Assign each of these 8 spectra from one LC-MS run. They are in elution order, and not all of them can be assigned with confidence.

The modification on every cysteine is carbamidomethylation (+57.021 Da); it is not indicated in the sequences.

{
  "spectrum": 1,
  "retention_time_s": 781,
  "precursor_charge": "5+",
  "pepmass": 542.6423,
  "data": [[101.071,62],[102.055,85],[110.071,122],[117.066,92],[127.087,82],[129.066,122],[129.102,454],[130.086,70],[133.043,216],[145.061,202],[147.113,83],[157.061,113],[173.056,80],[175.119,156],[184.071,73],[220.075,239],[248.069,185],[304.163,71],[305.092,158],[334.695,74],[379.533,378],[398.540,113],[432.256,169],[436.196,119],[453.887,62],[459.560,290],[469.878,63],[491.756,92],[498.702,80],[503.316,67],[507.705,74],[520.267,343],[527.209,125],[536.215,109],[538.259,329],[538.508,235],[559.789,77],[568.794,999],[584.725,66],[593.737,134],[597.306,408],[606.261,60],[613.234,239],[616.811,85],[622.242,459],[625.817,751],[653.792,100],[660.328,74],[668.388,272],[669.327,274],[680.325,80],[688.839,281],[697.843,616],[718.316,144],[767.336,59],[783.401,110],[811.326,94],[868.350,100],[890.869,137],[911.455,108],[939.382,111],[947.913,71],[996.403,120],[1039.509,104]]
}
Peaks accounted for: nothing assigned
Best match: no peptide assigned

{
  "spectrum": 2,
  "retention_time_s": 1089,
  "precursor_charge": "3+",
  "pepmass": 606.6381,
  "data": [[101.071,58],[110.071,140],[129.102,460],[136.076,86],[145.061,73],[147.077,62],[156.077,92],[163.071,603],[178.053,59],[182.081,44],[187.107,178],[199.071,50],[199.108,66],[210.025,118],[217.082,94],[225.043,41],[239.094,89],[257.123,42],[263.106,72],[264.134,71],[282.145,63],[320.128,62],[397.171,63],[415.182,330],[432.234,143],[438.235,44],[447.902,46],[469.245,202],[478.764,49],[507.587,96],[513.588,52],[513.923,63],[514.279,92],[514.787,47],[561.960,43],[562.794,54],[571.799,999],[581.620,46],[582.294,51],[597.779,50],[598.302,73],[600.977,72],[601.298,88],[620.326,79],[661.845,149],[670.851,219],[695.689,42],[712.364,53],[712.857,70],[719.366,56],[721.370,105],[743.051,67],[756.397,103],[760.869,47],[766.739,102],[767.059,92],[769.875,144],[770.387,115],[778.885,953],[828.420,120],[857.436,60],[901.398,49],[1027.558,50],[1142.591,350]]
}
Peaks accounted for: nothing assigned
Best match: unidentified

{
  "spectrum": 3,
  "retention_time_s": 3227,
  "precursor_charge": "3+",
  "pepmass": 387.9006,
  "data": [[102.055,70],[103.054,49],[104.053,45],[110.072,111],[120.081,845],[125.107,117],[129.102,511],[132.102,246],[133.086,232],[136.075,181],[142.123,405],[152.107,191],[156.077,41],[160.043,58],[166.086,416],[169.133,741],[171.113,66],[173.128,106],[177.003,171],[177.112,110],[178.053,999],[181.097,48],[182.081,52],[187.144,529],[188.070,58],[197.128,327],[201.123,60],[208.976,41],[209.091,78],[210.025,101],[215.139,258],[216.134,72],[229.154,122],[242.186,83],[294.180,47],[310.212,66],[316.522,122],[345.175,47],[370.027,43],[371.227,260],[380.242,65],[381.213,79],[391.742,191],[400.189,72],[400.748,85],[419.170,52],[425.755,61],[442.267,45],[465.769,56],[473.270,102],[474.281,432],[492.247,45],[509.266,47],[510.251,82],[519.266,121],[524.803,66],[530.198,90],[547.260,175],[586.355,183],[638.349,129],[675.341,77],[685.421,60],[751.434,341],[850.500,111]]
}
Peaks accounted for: 120.081 immonium F; 187.144 a2; 474.281 y8 2+; 166.086 y1; 751.434 y6; 197.128 b2-H2O; 371.227 int(LKE); 215.139 b2; 638.349 y5; 316.522 y8 3+; 850.500 y7; 473.270 int(KESK); 510.251 y4; 381.213 y3; 102.055 immonium E; 524.803 y9 2+; 310.212 int(PVL); 425.755 y7 2+; 465.769 y8-NH3 2+; 294.180 y2; 345.175 int(KES); 492.247 y4-H2O
Best match: LTPVLKESKF
Match probability: 99%
Alternatives: n/a
PTMs: none; Calculated monoisotopic mass: 1160.6805 Da; Mass error: -0.5 ppm; Matched intensity: 41%; Protein: Ubiquitin-like-conjugating enzyme ATG3 (ATG3, Q9NT62); Location: 19-28

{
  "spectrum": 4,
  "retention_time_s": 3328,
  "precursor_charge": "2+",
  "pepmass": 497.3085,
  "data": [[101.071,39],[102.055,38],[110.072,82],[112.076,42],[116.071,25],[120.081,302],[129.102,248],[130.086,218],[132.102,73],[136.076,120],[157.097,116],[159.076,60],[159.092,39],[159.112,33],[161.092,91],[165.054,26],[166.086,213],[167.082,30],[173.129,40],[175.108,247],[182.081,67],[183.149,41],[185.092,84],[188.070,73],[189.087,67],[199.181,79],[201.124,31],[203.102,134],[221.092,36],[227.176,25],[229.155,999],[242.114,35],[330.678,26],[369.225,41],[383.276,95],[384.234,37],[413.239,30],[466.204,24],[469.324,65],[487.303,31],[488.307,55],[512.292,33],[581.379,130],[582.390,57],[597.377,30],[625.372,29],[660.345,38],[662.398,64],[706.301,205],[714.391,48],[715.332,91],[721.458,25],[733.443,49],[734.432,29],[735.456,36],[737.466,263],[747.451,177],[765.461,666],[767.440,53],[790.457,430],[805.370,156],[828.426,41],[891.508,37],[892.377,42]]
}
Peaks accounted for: 229.155 y2; 765.461 b7; 737.466 a7; 747.451 b7-H2O; 581.379 b5; 383.276 b3; 199.181 a2; 132.102 y1; 488.307 prec-H2O 2+; 767.440 y7; 413.239 y4; 227.176 b2
Best match: IIRPTPSPL
Match probability: 90%
Alternatives: n/a
PTMs: none; Calculated monoisotopic mass: 992.6019 Da; Mass error: +0.6 ppm; Matched intensity: 38%; Protein: Diacylglycerol kinase zeta (DGKZ, Q13574); Location: 284-292
Probably co-isolated: TTGAVRQIF/2 at m/z 496.78, with 166.086 y1; 203.102 b2; 662.398 y5; 714.391 b7; 790.457 y7; 891.508 y8

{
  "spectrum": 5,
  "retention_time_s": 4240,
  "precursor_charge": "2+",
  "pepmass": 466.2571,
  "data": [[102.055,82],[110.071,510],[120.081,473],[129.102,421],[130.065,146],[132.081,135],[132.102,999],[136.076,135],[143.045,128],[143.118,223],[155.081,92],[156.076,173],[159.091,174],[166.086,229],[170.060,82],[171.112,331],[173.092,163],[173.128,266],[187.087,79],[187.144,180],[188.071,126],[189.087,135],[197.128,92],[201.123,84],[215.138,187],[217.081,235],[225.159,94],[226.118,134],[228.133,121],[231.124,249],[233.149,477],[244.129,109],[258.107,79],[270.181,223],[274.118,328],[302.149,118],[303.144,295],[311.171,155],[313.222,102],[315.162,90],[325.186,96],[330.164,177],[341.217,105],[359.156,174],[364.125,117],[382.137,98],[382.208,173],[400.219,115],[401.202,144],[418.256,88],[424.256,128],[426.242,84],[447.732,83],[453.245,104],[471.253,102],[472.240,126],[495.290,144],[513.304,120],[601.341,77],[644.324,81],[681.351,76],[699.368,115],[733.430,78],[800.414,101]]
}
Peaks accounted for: 132.102 y1; 233.149 y2; 171.112 b2; 143.118 a2; 270.181 b3; 215.138 y2-H2O; 330.164 y3-H2O; 359.156 int(TAAD); 401.202 y4-H2O; 495.290 b6-H2O; 226.118 int(ATA-H2O); 424.256 b5-H2O; 472.240 y5-H2O; 228.133 int(GVA); 513.304 b6; 699.368 b8; 244.129 int(ATA); 341.217 b4; 313.222 a4; 800.414 b9; 644.324 y7-H2O; 258.107 int(AAD); 681.351 b8-H2O
Best match: IGVATAADTL
Match probability: 95%
Alternatives: n/a
PTMs: none; Calculated monoisotopic mass: 930.5022 Da; Mass error: -2.8 ppm; Matched intensity: 40%; Protein: Palmitoyl-protein thioesterase ABHD10, mitochondrial (ABHD10, Q9NUJ1); Location: 173-182

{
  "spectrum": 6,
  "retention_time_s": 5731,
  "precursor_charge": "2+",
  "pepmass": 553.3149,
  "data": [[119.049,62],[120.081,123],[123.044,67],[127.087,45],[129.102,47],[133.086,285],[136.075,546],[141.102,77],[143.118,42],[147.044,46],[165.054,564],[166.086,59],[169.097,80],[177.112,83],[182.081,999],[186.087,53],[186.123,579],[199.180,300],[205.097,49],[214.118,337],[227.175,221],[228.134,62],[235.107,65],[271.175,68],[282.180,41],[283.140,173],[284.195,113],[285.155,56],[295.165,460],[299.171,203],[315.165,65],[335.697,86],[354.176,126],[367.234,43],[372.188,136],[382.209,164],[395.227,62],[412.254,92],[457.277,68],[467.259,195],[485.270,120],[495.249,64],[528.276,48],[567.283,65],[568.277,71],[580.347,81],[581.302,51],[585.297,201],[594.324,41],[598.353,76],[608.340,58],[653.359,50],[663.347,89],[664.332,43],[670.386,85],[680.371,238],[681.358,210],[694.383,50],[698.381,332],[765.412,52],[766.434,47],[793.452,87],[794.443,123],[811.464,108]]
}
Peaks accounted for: 182.081 y1; 186.123 a2; 136.075 immonium Y; 295.165 y2; 214.118 b2; 698.381 b7; 199.180 int(II-CO); 680.371 b7-H2O; 227.175 int(II); 681.358 b7-NH3; 299.171 int(QGI); 585.297 b6; 283.140 b3-H2O; 382.209 b4-H2O; 372.188 int(SVQG); 794.443 b8-NH3; 284.195 int(GII); 811.464 b8; 412.254 int(QGII); 793.452 b8-H2O; 670.386 a7; 567.283 b6-H2O; 315.165 int(SVQ); 228.134 int(VQ); 285.155 int(VQG); 186.087 int(QG); 528.276 b5
Best match: NVSVQGIIIY
Match probability: 98%
Alternatives: n/a
PTMs: none; Calculated monoisotopic mass: 1104.6179 Da; Mass error: -2.4 ppm; Matched intensity: 65%

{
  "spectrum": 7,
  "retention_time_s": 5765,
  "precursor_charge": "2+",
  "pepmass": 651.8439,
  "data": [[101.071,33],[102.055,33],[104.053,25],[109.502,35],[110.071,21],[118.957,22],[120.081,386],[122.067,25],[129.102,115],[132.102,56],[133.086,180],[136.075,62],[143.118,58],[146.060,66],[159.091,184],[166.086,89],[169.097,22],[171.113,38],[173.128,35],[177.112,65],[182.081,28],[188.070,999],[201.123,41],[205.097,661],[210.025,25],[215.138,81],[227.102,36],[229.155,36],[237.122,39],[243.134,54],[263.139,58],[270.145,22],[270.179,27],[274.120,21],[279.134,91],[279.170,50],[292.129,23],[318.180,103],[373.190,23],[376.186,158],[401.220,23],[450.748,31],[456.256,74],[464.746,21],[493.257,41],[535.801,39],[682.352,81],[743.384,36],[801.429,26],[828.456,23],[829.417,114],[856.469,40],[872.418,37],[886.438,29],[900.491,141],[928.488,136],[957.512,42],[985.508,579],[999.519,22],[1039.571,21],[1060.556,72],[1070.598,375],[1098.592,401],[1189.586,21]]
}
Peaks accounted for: 205.097 y1; 985.508 b9; 1098.592 b10; 120.081 immonium F; 1070.598 a10; 159.091 immonium W; 376.186 int(EFV); 900.491 a8; 928.488 b8; 829.417 b7; 318.180 y2; 682.352 b6; 215.138 a2; 456.256 b4; 1060.556 y9; 143.118 int(GL-CO); 243.134 b2; 957.512 a9; 493.257 b9 2+; 171.113 int(GL); 227.102 int(PE); 102.055 immonium E; 270.179 int(VGL); 801.429 a7; 464.746 b8 2+
Best match: LEGRPEFVGLW
Match probability: 99%
Alternatives: n/a
PTMs: none; Calculated monoisotopic mass: 1301.6768 Da; Mass error: -2.7 ppm; Matched intensity: 60%; Protein: Long-chain fatty acid transport protein 1 (SLC27A1, Q6PCB7); Location: 135-145

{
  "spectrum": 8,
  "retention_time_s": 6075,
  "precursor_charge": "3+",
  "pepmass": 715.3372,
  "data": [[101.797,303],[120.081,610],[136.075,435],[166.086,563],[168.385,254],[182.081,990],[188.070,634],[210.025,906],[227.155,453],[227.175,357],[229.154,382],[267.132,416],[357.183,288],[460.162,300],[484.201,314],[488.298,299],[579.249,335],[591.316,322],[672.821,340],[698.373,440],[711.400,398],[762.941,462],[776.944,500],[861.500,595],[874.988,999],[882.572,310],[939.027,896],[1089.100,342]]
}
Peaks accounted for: nothing assigned
Best match: no reliable match

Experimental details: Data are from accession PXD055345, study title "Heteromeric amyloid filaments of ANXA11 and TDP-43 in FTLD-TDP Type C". Source species: Homo sapiens. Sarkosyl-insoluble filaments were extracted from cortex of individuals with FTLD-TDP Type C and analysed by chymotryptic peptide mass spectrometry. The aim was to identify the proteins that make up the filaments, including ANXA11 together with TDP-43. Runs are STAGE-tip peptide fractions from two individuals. Conditions of this sample: material: prefrontal cortex, sarkosyl-insoluble filament extract; clinical group: FTLD-TDP type C; extract: sarkosyl-insoluble, chymotrypsin digest; fraction: 1. The digestion used chymotrypsin. The fragmentation method was HCD, and the measurements were made on Q Exactive Plus.